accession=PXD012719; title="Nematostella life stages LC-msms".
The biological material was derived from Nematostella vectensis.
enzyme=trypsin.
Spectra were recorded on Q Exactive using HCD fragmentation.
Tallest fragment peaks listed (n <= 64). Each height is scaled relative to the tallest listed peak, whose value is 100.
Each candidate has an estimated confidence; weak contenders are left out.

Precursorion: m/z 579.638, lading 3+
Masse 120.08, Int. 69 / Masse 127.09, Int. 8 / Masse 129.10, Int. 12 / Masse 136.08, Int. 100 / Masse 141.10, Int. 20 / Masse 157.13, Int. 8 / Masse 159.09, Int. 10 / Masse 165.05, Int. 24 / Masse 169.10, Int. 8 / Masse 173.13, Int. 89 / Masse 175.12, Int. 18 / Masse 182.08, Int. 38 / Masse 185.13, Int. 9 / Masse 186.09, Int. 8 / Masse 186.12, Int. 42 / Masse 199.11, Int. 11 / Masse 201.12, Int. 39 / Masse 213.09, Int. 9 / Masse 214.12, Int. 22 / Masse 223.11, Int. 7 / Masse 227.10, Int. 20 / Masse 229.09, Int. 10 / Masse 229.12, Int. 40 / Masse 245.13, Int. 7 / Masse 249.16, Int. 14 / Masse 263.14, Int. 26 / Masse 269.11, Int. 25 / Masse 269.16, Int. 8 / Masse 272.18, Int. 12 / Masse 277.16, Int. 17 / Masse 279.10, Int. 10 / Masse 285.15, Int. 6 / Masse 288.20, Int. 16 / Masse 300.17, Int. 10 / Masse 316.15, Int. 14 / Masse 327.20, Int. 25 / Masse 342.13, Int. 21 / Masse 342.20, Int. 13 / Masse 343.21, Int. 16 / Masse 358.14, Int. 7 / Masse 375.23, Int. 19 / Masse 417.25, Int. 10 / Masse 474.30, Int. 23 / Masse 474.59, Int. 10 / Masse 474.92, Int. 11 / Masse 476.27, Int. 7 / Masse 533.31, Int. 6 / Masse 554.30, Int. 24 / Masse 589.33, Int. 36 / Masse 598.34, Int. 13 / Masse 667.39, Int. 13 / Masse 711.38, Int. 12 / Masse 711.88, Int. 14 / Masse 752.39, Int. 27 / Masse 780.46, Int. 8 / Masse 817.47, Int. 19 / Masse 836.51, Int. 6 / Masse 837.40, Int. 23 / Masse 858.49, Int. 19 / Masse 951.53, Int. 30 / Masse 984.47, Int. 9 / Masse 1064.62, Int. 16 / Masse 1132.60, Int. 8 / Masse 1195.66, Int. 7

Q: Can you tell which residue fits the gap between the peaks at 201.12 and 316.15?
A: The residue matching the gap of 115.03 is aspartate (D), residue mass 115.03.

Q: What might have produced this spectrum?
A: SLDPEMLGNLIHEIR (confident, 99%)

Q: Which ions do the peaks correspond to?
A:
m/z 175.12: y1
m/z 288.20: y2
m/z 417.25: y3
m/z 554.30: y4
m/z 667.39: y5
m/z 780.46: y6
m/z 951.53: y8
m/z 476.27: y8^2+
m/z 1064.62: y9
m/z 1195.66: y10
m/z 598.34: y10^2+
m/z 711.38: y12^2+
m/z 474.59: y12^3+
m/z 201.12: b2
m/z 316.15: b3
m/z 589.33: y10-18^2+
m/z 173.13: a2
m/z 285.15: internal LGN
m/z 342.13: internal DPE
m/z 358.14: internal PEM
m/z 474.92: y12^3+ isotope
m/z 711.88: y12^2+ isotope